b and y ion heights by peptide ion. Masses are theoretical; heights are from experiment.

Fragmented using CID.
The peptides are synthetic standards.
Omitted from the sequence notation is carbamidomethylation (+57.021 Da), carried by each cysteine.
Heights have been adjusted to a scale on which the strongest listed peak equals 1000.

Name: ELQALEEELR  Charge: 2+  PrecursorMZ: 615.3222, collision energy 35
175.119 15 [y1] / 243.134 24 [b2] / 288.203 86 [y2] / 338.169 1 [y5^2] / 371.193 60 [b3] / 394.711 4 [y6^2]
417.246 114 [y3] / 430.230 3 [y7^2] / 442.230 66 [b4] / 494.259 213 [y8^2] / 546.288 402 [y4] / 550.801 6 [y9^2]
555.314 152 [b5] / 675.331 1000 [y5] / 684.356 71 [b6] / 788.415 416 [y6] / 813.399 26 [b7] / 859.452 403 [y7]
942.441 42 [b8] / 987.511 102 [y8] / 1055.526 86 [b9] / 1100.595 1 [y9]

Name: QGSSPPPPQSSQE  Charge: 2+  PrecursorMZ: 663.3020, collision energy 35
186.087 1 [b2] / 273.119 21 [b3] / 276.119 69 [y2] / 360.151 427 [b4] / 363.151 65 [y3] / 450.183 133 [y4]
457.204 80 [b5] / 554.257 239 [b6] / 578.242 10 [y5] / 651.310 142 [b7] / 675.294 181 [y6] / 748.362 12 [b8]
772.347 286 [y7] / 869.400 189 [y8] / 876.421 251 [b9] / 963.453 172 [b10] / 966.453 1000 [y9] / 1050.485 172 [b11]
1053.485 53 [y10] / 1140.517 1 [y11] / 1178.544 86 [b12]

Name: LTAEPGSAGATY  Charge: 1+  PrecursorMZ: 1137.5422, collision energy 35
354.166 2 [y3] / 411.187 1 [y4] / 415.219 3 [b4] / 482.225 5 [y5] / 512.271 3 [b5] / 569.257 18 [y6]
569.293 18 [b6] / 626.278 10 [y7] / 656.325 31 [b7] / 723.331 1000 [y8] / 727.362 130 [b8] / 784.384 46 [b9]
852.373 60 [y9] / 855.421 208 [b10] / 923.411 43 [y10] / 956.468 229 [b11] / 1024.458 4 [y11]

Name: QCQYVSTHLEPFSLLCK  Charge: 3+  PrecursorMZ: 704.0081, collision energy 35
289.096 75 [b2] / 307.143 71 [y2] / 384.210 29 [y6^2] / 417.155 7 [b3] / 420.228 60 [y3] / 432.736 276 [y7^2]
497.257 12 [y8^2] / 502.716 44 [b8^2] / 533.312 76 [y4] / 559.258 58 [b9^2] / 580.218 10 [b4] / 620.344 92 [y5]
622.329 261 [y10^2] / 623.780 106 [b10^2] / 672.306 142 [b11^2] / 672.853 155 [y11^2] / 679.287 85 [b5] / 716.369 1000 [y12^2]
745.840 58 [b12^2] / 765.903 542 [y13^2] / 766.319 542 [b6] / 767.412 109 [y6] / 789.356 15 [b13^2] / 845.898 34 [b14^2]
864.465 886 [y7] / 993.507 312 [y8] / 1004.425 104 [b8] / 1106.591 192 [y9] / 1117.510 2 [b9] / 1243.650 22 [y10]
1246.552 4 [b10]

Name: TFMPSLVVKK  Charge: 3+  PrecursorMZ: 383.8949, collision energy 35
147.113 12 [y1] / 187.642 3 [y3^2] / 237.176 24 [y4^2] / 249.123 288 [b2] / 275.208 6 [y2] / 293.718 8 [y5^2]
337.234 10 [y6^2] / 374.276 61 [y3] / 385.760 3 [y7^2] / 451.281 1000 [y8^2] / 473.345 39 [y4] / 477.217 1 [b4]
502.286 3 [b9^2] / 524.815 198 [y9^2] / 564.249 11 [b5] / 586.429 14 [y5] / 673.461 21 [y6] / 677.333 17 [b6]
770.513 30 [y7] / 776.401 3 [b7] / 875.470 2 [b8]

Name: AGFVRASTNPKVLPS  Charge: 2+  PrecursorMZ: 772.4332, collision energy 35
276.134 6 [b3] / 316.187 34 [y3] / 345.190 1 [b7^2] / 375.203 6 [b4] / 415.255 2 [y4] / 428.250 2 [y8^2]
452.735 6 [b9^2] / 501.262 22 [b10^2] / 507.285 13 [y10^2] / 531.304 37 [b5] / 543.350 9 [y5] / 565.309 108 [b11^2]
585.336 17 [y11^2] / 602.341 37 [b6] / 614.844 747 [b12^2] / 634.870 10 [y12^2] / 640.403 68 [y6] / 671.385 1000 [b13^2]
689.373 43 [b7] / 708.404 42 [y13^2] / 719.912 57 [b14^2] / 754.446 88 [y7] / 790.421 68 [b8] / 855.493 4 [y8]
904.464 719 [b9] / 942.525 5 [y9] / 1001.516 16 [b10] / 1013.563 11 [y10] / 1129.611 89 [b11] / 1169.664 3 [y11]
1228.680 121 [b12] / 1268.732 1 [y12] / 1341.764 95 [b13]

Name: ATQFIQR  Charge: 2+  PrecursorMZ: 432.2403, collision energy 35
173.092 177 [b2] / 175.119 197 [y1] / 301.151 111 [b3] / 303.178 320 [y2] / 346.198 752 [y5^2] / 396.722 215 [y6^2]
416.262 351 [y3] / 448.219 155 [b4] / 561.303 192 [b5] / 563.330 1000 [y4] / 689.362 137 [b6] / 691.389 682 [y5]
792.436 4 [y6]

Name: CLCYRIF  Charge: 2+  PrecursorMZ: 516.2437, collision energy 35
166.086 47 [y1] / 274.122 238 [b2] / 279.170 75 [y2] / 377.162 112 [b5^2] / 379.686 53 [y5^2] / 433.704 530 [b6^2]
434.153 530 [b3] / 435.271 187 [y3] / 436.228 59 [y6^2] / 597.216 25 [b4] / 598.335 385 [y4] / 753.317 178 [b5]
758.365 1000 [y5] / 866.401 115 [b6] / 871.449 23 [y6]

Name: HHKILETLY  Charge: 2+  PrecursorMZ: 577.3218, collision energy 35
182.081 17 [y1] / 275.125 103 [b2] / 295.165 44 [y2] / 315.198 6 [b5^2] / 379.719 36 [b6^2] / 396.213 20 [y3]
403.220 15 [b3] / 430.243 87 [b7^2] / 440.263 3 [y7^2] / 486.785 1000 [b8^2] / 508.792 219 [y8^2] / 516.304 20 [b4]
525.255 18 [y4] / 629.388 55 [b5] / 638.340 11 [y5] / 751.424 5 [y6] / 758.431 97 [b6] / 859.478 54 [b7]
879.519 103 [y7] / 972.562 19 [b8] / 1016.578 40 [y8]

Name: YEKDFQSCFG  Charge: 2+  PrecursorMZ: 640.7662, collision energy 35
223.108 218 [y2] / 293.113 258 [b2] / 342.155 32 [b5^2] / 383.138 154 [y3] / 406.185 25 [b6^2] / 421.208 102 [b3]
449.701 39 [b7^2] / 470.170 453 [y4] / 529.716 178 [b8^2] / 536.235 174 [b4] / 559.235 93 [y9^2] / 598.229 303 [y5]
603.250 1000 [b9^2] / 683.304 245 [b5] / 745.297 117 [y6] / 811.362 762 [b6] / 860.324 186 [y7] / 898.394 180 [b7]
988.419 569 [y8] / 1058.425 514 [b8] / 1117.462 34 [y9]

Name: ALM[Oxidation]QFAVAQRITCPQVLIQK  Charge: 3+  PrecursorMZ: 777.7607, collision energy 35
251.173 11 [y4^2] / 275.171 37 [y2] / 332.164 38 [b3] / 388.255 54 [y3] / 413.263 70 [y7^2] / 460.222 72 [b4]
493.279 58 [y8^2] / 501.340 74 [y4] / 543.802 60 [y9^2] / 566.800 259 [b10^2] / 600.344 58 [y10^2] / 600.408 58 [y5]
607.291 185 [b5] / 623.342 157 [b11^2] / 673.866 221 [b12^2] / 678.328 404 [b6] / 678.395 404 [y11^2] / 728.466 122 [y6]
742.424 454 [y12^2] / 753.881 223 [b13^2] / 802.408 16 [b14^2] / 825.519 353 [y7] / 827.477 484 [y14^2] / 848.433 102 [b8]
862.996 1000 [y15^2] / 866.437 40 [b15^2] / 915.971 98 [b16^2] / 936.530 468 [y16^2] / 972.513 154 [b17^2] / 976.492 76 [b9]
985.550 306 [y8] / 1000.559 830 [y17^2] / 1029.055 161 [b18^2] / 1074.077 414 [y18^2] / 1086.598 193 [y9] / 1093.085 63 [b19^2]
1130.619 10 [y19^2] / 1132.593 37 [b10] / 1199.682 33 [y10] / 1245.677 28 [b11] / 1346.725 35 [b12] / 1355.783 2 [y11]
1483.841 4 [y12] / 1506.756 25 [b13] / 1603.808 2 [b14]

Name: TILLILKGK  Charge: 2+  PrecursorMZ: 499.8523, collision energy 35
147.113 10 [y1] / 204.134 58 [y2] / 215.139 326 [b2] / 279.702 5 [y5^2] / 328.223 210 [b3] / 332.229 93 [y3]
336.244 5 [y6^2] / 392.786 322 [y7^2] / 398.289 3 [b7^2] / 441.307 139 [b4] / 445.313 233 [y4] / 449.328 41 [y8^2]
554.391 85 [b5] / 558.397 385 [y5] / 667.475 45 [b6] / 671.481 444 [y6] / 784.565 1000 [y7] / 795.570 16 [b7]
852.592 30 [b8] / 897.650 3 [y8]

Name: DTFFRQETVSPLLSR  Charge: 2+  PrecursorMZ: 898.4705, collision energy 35
262.151 3 [y2] / 364.150 2 [b3] / 375.235 8 [y3] / 436.764 1 [y8^2] / 462.714 1 [b7^2] / 488.319 4 [y4]
501.285 1 [y9^2] / 511.219 5 [b4] / 513.238 3 [b8^2] / 565.314 1 [y10^2] / 585.372 31 [y5] / 606.288 1 [b10^2]
643.365 11 [y11^2] / 654.815 10 [b11^2] / 667.320 31 [b5] / 672.404 56 [y6] / 711.357 5 [b12^2] / 716.899 8 [y12^2]
767.899 7 [b13^2] / 771.472 15 [y7] / 790.433 27 [y13^2] / 795.378 14 [b6] / 811.415 5 [b14^2] / 840.957 1000 [y14^2]
872.520 103 [y8] / 924.421 51 [b7] / 1001.563 33 [y9] / 1025.469 6 [b8] / 1124.537 35 [b9] / 1129.621 61 [y10]
1211.569 30 [b10] / 1308.622 2 [b11] / 1421.706 19 [b12] / 1534.790 11 [b13] / 1621.822 14 [b14]